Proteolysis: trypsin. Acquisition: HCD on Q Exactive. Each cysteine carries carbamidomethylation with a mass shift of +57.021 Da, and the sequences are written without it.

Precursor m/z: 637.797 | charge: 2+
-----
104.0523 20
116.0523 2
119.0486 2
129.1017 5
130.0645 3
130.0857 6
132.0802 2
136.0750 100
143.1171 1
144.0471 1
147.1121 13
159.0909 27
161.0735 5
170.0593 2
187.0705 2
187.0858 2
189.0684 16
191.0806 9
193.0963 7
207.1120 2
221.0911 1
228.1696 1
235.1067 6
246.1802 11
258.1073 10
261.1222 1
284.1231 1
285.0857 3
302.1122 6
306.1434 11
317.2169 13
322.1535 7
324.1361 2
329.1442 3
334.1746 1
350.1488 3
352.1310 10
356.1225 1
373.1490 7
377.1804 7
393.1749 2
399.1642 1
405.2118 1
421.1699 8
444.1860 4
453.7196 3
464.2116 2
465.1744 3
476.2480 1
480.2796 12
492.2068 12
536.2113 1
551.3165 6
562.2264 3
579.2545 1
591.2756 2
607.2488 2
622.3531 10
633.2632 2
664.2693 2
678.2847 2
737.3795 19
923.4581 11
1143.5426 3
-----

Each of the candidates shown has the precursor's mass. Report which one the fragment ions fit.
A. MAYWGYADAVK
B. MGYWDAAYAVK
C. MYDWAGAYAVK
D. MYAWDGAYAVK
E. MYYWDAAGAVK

It is B, MGYWDAAYAVK. Looking at matched b and y ions, we get 4 for A, 11 for B, 6 for C, 6 for D and 4 for E.

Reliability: high
Peak annotations: 147.1121 -> y1, 246.1802 -> y2, 317.2169 -> y3, 480.2796 -> y4, 551.3165 -> y5, 622.3531 -> y6, 737.3795 -> y7, 923.4581 -> y8, 1143.5426 -> y10, 189.0684 -> b2, 352.1310 -> b3, 129.1017 -> y1-H2O, 130.0857 -> y1-NH3, 228.1696 -> y2-H2O, 453.7196 -> y8-NH3++, 161.0735 -> a2, 324.1361 -> a3, 187.0705 -> internal DA, 193.0963 -> internal GY-CO, 207.1120 -> internal AY-CO, 221.0911 -> internal GY, 235.1067 -> internal AY, 258.1073 -> internal DAA, 302.1122 -> internal WD, 306.1434 -> internal AAY, 322.1535 -> internal YW-CO, 334.1746 -> internal YAV, 350.1488 -> internal YW, 373.1490 -> internal WDA, 377.1804 -> internal AAYA, 405.2118 -> internal AYAV, 421.1699 -> internal DAAY, 444.1860 -> internal WDAA, 465.1744 -> internal YWD, 536.2113 -> internal YWDA, 104.0523 -> immonium M, 136.0750 -> immonium Y, 159.0909 -> immonium W